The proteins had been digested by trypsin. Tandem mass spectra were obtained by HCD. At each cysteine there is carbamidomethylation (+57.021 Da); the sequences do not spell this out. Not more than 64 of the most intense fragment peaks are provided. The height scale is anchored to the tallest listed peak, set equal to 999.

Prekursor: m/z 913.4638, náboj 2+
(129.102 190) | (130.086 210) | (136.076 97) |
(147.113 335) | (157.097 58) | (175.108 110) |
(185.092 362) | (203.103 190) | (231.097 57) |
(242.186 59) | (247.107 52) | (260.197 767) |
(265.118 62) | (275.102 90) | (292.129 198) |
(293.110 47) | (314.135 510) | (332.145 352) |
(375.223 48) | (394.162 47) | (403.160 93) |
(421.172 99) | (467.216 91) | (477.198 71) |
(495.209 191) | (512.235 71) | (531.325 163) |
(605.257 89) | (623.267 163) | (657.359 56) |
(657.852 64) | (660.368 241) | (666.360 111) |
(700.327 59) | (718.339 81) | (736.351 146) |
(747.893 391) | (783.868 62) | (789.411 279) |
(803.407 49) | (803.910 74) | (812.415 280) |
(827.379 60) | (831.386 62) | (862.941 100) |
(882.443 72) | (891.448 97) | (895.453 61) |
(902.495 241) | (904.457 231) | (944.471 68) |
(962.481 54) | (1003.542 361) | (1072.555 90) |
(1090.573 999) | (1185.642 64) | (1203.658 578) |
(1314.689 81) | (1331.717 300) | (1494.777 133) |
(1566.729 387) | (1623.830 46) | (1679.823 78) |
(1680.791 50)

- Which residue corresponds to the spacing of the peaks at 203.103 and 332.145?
  The step is 129.042; glutamate (E) has residue mass 129.043 and matches it.

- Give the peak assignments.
  129.102: y1-H2O, 130.086: y1-NH3, 136.076: immonium Y, 147.113: y1, 175.108: a2, 185.092: b2-H2O, 203.103: b2, 231.097: int(TE), 242.186: y2-H2O, 260.197: y2, 292.129: int(YQ), 314.135: b3-H2O, 332.145: b3, 375.223: y3, 394.162: int(TEY), 403.160: int(EYQ-H2O), 421.172: int(EYQ), 467.216: a4, 477.198: b4-H2O, 495.209: b4, 531.325: y4, 605.257: b5-H2O, 623.267: b5, 657.359: y11-H2O++, 657.852: y11-NH3++, 660.368: y5, 666.360: y11++, 718.339: b6-H2O, 736.351: b6, 747.893: y12++, 783.868: b13++, 789.411: y6, 803.407: y13-H2O++, 803.910: y13-H2O++ iso1, 812.415: y13++, 862.941: y14++, 902.495: y7, 904.457: precursor-H2O++, 1003.542: y8, 1072.555: y9-H2O, 1090.573: y9, 1185.642: y10-H2O, 1203.658: y10, 1314.689: y11-NH3, 1331.717: y11, 1494.777: y12, 1566.729: b13, 1623.830: y13, 1679.823: b14

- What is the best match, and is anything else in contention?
  TTEYQLSTLEERDIK
Confidence: 0.99

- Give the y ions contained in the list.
  y1, y2, y3, y4, y5, y6, y7, y8, y9, y10, y11, y12, y13 and y14.

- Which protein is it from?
  Keratin, type I cytoskeletal 20 (KRT20, P35900), residues 381 to 395.